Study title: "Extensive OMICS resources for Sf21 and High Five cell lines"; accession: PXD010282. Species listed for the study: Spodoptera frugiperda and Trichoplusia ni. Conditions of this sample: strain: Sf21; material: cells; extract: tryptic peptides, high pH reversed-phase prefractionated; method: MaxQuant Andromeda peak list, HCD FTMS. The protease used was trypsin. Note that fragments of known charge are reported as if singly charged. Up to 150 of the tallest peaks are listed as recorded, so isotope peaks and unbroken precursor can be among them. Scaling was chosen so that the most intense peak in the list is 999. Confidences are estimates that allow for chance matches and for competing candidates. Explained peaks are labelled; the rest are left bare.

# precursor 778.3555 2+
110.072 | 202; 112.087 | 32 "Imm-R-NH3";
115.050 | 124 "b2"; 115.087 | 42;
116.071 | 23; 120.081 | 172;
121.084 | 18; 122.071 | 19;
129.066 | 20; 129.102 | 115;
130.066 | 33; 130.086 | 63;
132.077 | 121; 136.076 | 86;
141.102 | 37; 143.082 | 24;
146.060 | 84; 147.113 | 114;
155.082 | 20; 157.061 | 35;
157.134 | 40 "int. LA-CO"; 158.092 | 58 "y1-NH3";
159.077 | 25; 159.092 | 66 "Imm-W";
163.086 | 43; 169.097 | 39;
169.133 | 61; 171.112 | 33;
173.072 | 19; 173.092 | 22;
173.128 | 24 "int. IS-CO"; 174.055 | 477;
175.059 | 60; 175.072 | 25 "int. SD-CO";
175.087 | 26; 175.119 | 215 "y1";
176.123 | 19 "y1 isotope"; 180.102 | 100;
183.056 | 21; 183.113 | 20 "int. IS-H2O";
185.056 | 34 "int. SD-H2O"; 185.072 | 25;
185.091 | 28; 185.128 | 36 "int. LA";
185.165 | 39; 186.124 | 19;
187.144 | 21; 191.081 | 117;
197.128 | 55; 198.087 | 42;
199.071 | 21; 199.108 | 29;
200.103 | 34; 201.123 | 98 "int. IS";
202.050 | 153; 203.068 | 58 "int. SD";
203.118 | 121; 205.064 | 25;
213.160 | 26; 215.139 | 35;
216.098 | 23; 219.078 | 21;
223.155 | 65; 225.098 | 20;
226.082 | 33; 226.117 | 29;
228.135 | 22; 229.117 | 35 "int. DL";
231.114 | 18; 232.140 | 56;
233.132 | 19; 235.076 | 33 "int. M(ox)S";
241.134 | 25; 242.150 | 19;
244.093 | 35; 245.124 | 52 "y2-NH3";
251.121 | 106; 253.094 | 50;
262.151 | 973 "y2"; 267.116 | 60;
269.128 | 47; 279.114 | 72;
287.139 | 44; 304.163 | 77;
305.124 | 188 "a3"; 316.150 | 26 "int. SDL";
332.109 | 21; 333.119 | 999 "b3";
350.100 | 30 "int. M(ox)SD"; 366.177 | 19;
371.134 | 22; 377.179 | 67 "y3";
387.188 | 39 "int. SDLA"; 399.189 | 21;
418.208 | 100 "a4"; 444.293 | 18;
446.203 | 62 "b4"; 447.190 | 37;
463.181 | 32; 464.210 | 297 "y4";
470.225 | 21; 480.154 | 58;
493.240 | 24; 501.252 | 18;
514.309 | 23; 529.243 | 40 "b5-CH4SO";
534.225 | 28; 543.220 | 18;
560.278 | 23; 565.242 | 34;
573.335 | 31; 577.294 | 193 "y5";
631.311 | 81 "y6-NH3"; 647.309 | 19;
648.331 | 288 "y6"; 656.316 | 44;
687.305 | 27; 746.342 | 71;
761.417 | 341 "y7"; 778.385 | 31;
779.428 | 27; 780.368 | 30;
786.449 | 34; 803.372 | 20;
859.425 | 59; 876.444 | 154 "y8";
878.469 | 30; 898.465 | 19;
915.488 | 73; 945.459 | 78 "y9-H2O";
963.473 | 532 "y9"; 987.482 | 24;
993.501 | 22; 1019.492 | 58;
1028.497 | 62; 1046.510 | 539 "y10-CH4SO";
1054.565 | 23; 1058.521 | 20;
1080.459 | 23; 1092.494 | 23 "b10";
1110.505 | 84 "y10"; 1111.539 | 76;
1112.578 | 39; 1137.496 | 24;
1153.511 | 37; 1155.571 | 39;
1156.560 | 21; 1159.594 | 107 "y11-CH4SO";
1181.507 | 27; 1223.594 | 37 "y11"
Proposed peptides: {"GGW(diox)IM(ox)SDLAISDSR": "90%"}
Elemental formula: C64H102N18O25S | Monoisotopic mass: 1554.6984 Da | Bond coverage: 12 of 13 | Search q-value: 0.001 | Precursor neutral mass: 1554.696 Da